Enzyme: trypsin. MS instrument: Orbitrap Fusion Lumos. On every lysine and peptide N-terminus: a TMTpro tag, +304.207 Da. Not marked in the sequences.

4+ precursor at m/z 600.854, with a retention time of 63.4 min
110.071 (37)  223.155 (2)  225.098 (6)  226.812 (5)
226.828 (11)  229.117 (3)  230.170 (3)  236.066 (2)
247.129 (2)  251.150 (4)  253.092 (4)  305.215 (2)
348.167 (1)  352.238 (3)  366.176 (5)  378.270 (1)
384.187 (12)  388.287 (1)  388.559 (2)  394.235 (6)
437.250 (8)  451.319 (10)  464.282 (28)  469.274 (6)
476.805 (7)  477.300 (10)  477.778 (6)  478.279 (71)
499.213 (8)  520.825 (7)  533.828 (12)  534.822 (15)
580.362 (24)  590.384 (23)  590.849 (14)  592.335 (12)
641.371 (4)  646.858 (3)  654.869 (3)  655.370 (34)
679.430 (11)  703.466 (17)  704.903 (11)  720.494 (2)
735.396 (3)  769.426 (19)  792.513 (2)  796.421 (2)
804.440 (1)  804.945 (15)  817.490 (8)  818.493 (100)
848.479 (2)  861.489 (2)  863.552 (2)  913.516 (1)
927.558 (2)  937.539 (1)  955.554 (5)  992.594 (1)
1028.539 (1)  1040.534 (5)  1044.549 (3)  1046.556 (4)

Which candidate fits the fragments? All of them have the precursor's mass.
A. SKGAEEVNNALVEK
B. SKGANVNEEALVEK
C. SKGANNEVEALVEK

It is C, SKGANNEVEALVEK.

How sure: 0.99
Peaks accounted for: 305.215 intact tag | 451.319 y1 | 476.805 b4 2+ | 533.828 b5 2+ | 580.362 y2 | 590.849 b6 2+ | 646.858 b7-NH3 2+ | 655.370 b7 2+ | 679.430 y3 | 704.903 b8 2+ | 769.426 b9 2+ | 792.513 y4 | 804.945 b10 2+ | 861.489 b11 2+ | 863.552 y5 | 992.594 y6